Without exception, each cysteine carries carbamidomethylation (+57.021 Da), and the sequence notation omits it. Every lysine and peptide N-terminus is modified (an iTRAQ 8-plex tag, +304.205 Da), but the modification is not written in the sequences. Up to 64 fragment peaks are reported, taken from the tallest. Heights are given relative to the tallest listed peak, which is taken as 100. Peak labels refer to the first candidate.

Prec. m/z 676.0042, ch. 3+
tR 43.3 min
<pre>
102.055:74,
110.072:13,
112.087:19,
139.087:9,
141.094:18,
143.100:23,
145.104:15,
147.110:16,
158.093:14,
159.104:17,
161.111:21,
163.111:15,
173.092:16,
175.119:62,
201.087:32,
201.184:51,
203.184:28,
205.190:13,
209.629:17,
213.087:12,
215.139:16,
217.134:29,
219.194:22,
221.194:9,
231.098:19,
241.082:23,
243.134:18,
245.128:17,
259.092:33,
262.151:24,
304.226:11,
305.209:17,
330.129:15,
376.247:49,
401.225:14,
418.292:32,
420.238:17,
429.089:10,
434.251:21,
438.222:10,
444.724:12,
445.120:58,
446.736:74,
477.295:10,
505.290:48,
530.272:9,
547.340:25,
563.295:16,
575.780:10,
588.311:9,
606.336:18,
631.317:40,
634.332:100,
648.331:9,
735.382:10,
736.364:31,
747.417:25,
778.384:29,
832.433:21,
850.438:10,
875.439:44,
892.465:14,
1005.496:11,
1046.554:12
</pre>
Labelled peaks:
mz,ion
102.055,imm(E)
112.087,imm(R-NH3)
158.093,y1-NH3
175.119,y1
209.629,y3²⁺
213.087,int TE-H2O
215.139,int EL-CO
231.098,int TE
241.082,int EE-H2O
243.134,int EL
245.128,y2-NH3
259.092,int EE
262.151,y2
305.209,intact tag
376.247,b1
401.225,y3-NH3
438.222,y7-NH3²⁺
446.736,y7²⁺
477.295,a2
505.290,b2
530.272,y4-NH3
575.780,y9²⁺
606.336,a3
631.317,y5-NH3
634.332,b3
648.331,y5
747.417,b4
778.384,y6-NH3
875.439,y7-NH3
892.465,y7
1005.496,b6
Top hit: AEELEEEPFTERSR - 99%
Mods: only the fixed ones
Elemental formula: C79[13C]7H136N23[15N]O32
Mass error: -2.5 ppm
Intensity explained: 57%
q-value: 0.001
Observed mass: 2024.991 Da
Stretches of unproven order: P8-F9, T10-E11

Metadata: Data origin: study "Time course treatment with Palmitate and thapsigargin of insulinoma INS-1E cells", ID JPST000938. Source organism: Rattus rattus. Recorded for this sample: material: INS-1E insulinoma cells; strain: INS-1E. Peptides were produced with trypsin as the protease. Recorded with HCD fragmentation (instrument: LTQ Orbitrap Velos).